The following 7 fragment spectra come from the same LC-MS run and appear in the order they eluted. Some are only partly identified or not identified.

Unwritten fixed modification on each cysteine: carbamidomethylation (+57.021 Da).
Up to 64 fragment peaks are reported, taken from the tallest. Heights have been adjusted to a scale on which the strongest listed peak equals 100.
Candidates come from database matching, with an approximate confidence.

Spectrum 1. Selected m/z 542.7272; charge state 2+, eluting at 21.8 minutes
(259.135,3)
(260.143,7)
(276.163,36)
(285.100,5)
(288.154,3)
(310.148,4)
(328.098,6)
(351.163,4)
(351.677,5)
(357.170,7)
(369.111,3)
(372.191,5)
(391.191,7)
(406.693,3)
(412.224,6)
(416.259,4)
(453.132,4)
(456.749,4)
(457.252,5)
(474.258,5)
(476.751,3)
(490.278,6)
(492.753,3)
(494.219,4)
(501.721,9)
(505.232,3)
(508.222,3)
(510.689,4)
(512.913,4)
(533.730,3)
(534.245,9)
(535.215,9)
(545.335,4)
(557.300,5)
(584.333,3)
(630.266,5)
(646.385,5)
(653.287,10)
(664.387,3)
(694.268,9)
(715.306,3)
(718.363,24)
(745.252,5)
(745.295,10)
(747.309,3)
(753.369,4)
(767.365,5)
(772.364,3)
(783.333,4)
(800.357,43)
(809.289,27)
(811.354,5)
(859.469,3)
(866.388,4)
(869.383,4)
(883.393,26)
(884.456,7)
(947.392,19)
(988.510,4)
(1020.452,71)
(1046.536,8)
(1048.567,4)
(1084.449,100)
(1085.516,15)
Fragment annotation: y2 276.16, y3 391.19, y5 653.29, y6 800.36, y7 947.39, b2 285.10, b5 694.27, b6 809.29, y2-NH3 259.14, y6-NH3 783.33, y7-CH4SO 883.39, b5-CH4SO 630.27, b6-CH4SO 745.30, parent-H2O(2+) 533.73, parent 1084.45
Best candidate: HM(+15.99)FFDDTR (prob. 0.99)

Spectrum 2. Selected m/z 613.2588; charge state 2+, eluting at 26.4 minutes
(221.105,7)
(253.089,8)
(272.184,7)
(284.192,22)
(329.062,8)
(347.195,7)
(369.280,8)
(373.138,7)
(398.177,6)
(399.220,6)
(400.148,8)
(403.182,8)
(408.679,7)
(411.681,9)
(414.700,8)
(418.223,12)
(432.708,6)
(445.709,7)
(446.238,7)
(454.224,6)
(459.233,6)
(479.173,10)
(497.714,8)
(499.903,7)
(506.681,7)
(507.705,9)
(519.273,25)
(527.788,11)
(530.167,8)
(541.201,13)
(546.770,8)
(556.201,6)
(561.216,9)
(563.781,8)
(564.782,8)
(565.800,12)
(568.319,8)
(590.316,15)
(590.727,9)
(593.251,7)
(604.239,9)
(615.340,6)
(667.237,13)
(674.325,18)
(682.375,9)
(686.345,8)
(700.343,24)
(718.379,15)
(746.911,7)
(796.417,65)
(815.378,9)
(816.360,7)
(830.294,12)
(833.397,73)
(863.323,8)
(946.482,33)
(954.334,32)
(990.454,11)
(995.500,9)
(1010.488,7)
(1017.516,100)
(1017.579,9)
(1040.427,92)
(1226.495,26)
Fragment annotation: y4 530.17, y5 667.24, y6 830.29, y8 1040.43, b8 990.45
Best candidate: GQPIYHYMGC (prob. 0.85); alternatively none of these (prob. 0.15)

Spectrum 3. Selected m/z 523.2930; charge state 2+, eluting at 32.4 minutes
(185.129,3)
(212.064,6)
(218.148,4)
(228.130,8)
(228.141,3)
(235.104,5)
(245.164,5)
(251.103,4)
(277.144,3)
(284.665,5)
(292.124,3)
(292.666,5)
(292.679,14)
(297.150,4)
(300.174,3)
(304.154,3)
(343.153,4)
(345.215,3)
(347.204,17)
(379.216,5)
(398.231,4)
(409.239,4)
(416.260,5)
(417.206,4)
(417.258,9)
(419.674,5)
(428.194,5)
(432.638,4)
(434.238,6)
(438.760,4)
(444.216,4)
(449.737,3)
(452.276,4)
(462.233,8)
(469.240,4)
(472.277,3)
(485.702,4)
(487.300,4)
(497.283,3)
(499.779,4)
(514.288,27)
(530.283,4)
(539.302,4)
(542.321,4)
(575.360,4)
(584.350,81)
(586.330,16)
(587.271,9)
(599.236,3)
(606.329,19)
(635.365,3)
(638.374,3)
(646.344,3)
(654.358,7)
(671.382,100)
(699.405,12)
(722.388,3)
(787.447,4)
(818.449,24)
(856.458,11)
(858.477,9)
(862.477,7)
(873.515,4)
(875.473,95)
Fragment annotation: y3 416.26, y4 487.30, y5 584.35, y5(2+) 292.68, y6 671.38, y7 818.45, y8 875.47, b5 462.23, y6-NH3 654.36, a5 434.24, parent-H2O(2+) 514.29
Best candidate: GIGFSPAQIR (prob. 0.99)

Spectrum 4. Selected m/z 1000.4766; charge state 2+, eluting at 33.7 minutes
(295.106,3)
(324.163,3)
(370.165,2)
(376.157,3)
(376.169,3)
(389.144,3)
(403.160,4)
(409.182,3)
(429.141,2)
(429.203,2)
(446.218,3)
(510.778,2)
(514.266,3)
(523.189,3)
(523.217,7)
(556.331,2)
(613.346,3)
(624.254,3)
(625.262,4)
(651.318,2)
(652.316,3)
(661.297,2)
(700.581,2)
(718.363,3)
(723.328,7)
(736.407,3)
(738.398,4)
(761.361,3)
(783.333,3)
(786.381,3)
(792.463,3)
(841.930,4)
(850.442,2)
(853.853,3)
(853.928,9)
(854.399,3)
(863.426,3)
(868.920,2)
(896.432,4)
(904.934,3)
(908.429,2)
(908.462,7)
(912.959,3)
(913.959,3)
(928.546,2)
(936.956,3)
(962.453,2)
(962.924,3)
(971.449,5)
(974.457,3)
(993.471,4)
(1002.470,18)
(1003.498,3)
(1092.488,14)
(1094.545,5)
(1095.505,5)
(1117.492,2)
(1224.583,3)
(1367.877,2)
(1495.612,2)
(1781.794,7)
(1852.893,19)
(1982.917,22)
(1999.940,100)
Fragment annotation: y4 523.22, y5 624.25, y6 723.33, y8 908.43, y10 1092.49, b6 736.41, b8 908.46, b17 1852.89, parent 1999.94
Best candidate: IKYTMVGDPSGQVTNNFE (prob. 0.85); alternatively none of these (prob. 0.15)

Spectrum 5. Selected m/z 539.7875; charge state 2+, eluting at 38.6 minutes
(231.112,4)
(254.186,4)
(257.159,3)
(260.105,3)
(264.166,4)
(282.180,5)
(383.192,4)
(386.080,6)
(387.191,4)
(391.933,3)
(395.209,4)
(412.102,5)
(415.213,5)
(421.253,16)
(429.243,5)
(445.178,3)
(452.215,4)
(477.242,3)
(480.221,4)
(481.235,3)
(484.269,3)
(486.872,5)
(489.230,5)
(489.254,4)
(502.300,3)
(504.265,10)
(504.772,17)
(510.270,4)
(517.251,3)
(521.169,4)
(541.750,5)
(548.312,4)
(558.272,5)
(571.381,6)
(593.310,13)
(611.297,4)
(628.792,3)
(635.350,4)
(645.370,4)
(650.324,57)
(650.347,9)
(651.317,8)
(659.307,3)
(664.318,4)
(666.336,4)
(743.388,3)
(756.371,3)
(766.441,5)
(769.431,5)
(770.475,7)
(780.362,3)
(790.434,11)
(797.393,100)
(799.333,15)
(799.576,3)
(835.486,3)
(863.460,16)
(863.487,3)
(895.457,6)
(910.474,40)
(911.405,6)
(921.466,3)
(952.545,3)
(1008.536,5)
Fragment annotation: y3 421.25, y5 593.31, y6 650.32, y7 797.39, y8 910.47, y9(2+) 504.27, b3 282.18, b4 429.24, y2-NH3 257.16, y7-NH3 780.36, b3-H2O 264.17, a3 254.19
Best candidate: APIFGGDFVR (prob. 0.99)

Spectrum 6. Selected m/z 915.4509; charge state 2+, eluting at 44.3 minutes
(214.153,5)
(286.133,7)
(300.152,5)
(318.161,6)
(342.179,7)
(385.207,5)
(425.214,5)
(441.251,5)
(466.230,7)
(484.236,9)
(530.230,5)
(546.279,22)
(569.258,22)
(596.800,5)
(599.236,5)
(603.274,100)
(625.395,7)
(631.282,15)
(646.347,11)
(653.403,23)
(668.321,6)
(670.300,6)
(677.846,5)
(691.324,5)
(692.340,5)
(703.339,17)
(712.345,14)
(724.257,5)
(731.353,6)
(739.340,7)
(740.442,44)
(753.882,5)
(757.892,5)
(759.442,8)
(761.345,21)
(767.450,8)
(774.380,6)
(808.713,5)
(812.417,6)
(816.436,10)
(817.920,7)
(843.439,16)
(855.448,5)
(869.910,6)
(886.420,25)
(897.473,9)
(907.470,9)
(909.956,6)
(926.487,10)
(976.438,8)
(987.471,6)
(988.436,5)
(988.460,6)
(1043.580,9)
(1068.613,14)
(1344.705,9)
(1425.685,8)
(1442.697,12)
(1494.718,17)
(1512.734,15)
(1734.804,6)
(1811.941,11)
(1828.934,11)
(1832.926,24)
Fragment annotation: y3 318.16, y9 886.42, y10 987.47, b6 530.23, b7 631.28, b9 843.44, b16 1512.73, y3-H2O 300.15, b8-H2O 712.35, b10-H2O 926.49, b16-H2O 1494.72
Best candidate: ALCGAGTVLTPDAVDAVAE (prob. 0.85); alternatively none of these (prob. 0.15)

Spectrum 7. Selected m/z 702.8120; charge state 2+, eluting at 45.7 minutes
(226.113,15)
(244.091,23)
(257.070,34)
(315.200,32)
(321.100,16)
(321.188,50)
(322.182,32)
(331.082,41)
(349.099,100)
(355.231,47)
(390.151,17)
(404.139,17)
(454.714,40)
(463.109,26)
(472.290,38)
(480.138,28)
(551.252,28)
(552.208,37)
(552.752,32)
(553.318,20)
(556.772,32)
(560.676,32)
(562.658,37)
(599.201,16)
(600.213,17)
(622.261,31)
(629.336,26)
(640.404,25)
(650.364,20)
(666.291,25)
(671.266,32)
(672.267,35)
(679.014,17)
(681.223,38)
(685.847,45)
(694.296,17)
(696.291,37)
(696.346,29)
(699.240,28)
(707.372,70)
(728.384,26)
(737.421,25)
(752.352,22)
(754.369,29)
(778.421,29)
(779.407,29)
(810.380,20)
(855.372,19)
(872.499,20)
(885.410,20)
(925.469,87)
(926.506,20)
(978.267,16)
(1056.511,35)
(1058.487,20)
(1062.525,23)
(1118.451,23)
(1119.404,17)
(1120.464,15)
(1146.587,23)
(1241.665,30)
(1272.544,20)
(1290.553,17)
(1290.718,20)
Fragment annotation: y6 707.37, y7 778.42, y8 925.47, y9 1056.51, b3 349.10, b4 480.14, a3 321.10, parent-NH3(2+) 694.30
Best candidate: CGMMFAGFQDIK (prob. 0.70); alternatively none of these (prob. 0.30)

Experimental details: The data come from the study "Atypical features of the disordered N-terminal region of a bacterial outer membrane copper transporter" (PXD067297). This sample is of Caulobacter vibrioides NA1000 origin. Periplasmic/OM extraction with Zwittergent, FASP digestion with trypsin or trypsin/Glu-C, nanoElute C18 column, timsTOF Pro PASEF, Mascot search. enzyme=trypsin. Spectra from timsTOF Pro.